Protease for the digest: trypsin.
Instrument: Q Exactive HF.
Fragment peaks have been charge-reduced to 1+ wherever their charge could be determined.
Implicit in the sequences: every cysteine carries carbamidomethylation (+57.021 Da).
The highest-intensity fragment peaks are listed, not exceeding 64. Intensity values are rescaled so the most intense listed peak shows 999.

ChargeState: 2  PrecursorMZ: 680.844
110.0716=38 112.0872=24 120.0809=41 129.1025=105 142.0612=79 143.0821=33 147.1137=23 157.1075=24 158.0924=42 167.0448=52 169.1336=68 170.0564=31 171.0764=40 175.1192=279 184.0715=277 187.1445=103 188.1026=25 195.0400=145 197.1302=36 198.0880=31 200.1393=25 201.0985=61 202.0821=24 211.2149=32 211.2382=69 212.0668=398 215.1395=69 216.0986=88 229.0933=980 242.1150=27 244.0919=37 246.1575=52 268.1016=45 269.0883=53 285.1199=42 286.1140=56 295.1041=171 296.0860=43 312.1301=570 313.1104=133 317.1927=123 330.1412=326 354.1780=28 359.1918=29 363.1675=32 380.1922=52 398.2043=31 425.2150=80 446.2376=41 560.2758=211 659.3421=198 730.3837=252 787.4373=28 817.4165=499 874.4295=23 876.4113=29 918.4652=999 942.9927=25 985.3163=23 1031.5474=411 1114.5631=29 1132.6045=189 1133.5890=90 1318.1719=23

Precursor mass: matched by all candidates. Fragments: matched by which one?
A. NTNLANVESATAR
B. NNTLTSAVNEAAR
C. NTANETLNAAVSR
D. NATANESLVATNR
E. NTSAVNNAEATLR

Candidate B.

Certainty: very strong, 99%
Assigned peaks:
y1 +R	175.1192
y2 +A	246.1575
y3 +A	317.1927
y4 +E	446.2376
y5 +N	560.2758
y6 +V	659.3421
y7 +A	730.3837
y8 +S	817.4165
y9 +T	918.4652
y10 +L	1031.5474
y11 +T	1132.6045
b2 +NN	229.0933
b3 +T	330.1412
y1-H2O	157.1075
y1-NH3	158.0924
b2-NH3	212.0668
b3-H2O	312.1301
b3-NH3	313.1104
b4-H2O	425.2150
a2	201.0985
internal AA	143.0821
internal TL-CO	187.1445
internal NT-CO	188.1026
internal TL-H2O	197.1302
internal NT-H2O	198.0880
internal TL	215.1395
internal NT	216.0986
internal NE	244.0919
internal TSAV	359.1918
immonium R-NH3	112.0872